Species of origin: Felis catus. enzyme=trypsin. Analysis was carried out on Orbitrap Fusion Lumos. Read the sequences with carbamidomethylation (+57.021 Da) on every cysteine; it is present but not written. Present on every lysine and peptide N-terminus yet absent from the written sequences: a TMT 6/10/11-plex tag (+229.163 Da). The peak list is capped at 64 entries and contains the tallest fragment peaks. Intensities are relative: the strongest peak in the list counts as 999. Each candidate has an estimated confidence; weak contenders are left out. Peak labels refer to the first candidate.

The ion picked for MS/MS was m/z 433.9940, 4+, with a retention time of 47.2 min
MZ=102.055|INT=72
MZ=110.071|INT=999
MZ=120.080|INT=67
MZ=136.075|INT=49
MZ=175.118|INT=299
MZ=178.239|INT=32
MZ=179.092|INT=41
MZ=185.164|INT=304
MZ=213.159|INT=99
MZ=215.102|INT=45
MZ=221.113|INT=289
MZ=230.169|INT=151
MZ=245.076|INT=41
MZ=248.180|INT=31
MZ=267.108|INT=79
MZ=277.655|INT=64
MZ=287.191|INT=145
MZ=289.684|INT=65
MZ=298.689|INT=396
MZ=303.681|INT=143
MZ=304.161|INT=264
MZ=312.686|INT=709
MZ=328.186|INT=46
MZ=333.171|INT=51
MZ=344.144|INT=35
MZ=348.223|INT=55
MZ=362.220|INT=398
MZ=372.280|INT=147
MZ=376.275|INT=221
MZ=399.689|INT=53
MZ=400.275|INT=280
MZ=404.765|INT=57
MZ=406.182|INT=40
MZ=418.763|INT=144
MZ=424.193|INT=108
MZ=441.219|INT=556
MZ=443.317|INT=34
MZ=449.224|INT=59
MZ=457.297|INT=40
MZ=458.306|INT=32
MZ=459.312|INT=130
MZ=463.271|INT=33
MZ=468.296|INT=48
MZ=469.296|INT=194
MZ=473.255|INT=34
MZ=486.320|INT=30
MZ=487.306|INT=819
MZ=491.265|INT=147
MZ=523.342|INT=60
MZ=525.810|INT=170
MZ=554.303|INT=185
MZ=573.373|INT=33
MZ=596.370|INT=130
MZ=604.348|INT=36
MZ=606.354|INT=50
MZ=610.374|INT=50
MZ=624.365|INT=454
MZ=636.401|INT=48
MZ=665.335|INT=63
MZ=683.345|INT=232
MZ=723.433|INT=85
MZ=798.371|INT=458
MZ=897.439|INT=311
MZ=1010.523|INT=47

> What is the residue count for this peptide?
13 residues.

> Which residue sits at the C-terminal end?
It is arginine (R).

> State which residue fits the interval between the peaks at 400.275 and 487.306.
It works out to 87.031, which fits serine (S) (residue mass 87.032).

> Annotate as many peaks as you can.
| m/z | ion |
|---|---|
| 175.118 | y1 +R |
| 304.161 | y2 +E |
| 441.219 | y3 +H |
| 221.113 | y3^2 |
| 554.303 | y4 +I |
| 277.655 | y4^2 |
| 683.345 | y5 +E |
| 798.371 | y6 +D |
| 399.689 | y6^2 |
| 897.439 | y7 +V |
| 449.224 | y7^2 |
| 1010.523 | y8 +I |
| 287.191 | b1 +G |
| 400.275 | b2 +I |
| 487.306 | b3 +S |
| 624.365 | b4 +H |
| 312.686 | b4^2 |
| 723.433 | b5 +V |
| 362.220 | b5^2 |
| 418.763 | b6^2 +I |
| 468.296 | b7^2 +V |
| 525.810 | b8^2 +D |
| 424.193 | y3-17 |
| 665.335 | y5-18 |
| 333.171 | y5-18^2 |
| 469.296 | b3-18 |
| 606.354 | b4-18 |
| 303.681 | b4-18^2 |
| 372.280 | a2 |
| 459.312 | a3 |
| 596.370 | a4 |
| 185.164 | internal-VI-28 |
| 213.159 | internal-VI |
| 215.102 | internal-VD |
| 245.076 | internal-DE |
| 267.108 | internal-HE |
| 328.186 | internal-IVD |
| 344.144 | internal-VDE |
| 102.055 | Imm-E |
| 110.071 | Imm-H |
| 230.169 | intact tag |

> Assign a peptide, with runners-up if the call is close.
GISHVIVDEIHER [0.99]

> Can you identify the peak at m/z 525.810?
At m/z 525.810: b8^2, corresponding to the first 8 residues (GISHVIVD), charge 2+.

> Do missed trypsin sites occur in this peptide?
None were missed.

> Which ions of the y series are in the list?
y1, y2, y3, y4, y5, y6, y7 and y8.

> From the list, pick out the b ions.
b1, b2, b3, b4, b5, b6, b7 and b8.